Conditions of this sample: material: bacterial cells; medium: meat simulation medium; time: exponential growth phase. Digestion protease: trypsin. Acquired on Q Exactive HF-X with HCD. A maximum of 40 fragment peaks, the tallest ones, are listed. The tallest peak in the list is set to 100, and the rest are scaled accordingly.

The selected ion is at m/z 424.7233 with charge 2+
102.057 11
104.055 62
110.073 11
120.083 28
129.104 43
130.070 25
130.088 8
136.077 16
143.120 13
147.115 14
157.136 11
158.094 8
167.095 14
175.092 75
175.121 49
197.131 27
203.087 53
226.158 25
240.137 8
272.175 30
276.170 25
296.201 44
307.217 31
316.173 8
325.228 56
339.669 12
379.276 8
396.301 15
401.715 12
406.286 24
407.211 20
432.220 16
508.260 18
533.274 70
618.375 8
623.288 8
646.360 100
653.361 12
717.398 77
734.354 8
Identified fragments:
| m/z | ion |
|---|---|
| 175.121 | y1+ +R |
| 533.274 | y4+ +TQE |
| 646.360 | y5+ +L |
| 717.398 | y6+ +A |
| 203.087 | b2+ +MA |
| 316.173 | b3+ +L |
| 158.094 | y1-NH3+ |
| 175.092 | a2+ |
| 102.057 | imm(E) |
| 104.055 | imm(M) |
Peptide matches:
1. MALTQER (99%)
Mods: none | Chemical formula: C34H61N11O12S | Theoretical neutral mass: 847.4222 Da | Error: +11.6 ppm | Bond coverage: 4 of 6 | Neutral mass: 847.432 Da | Stretches of unproven order: T4-E6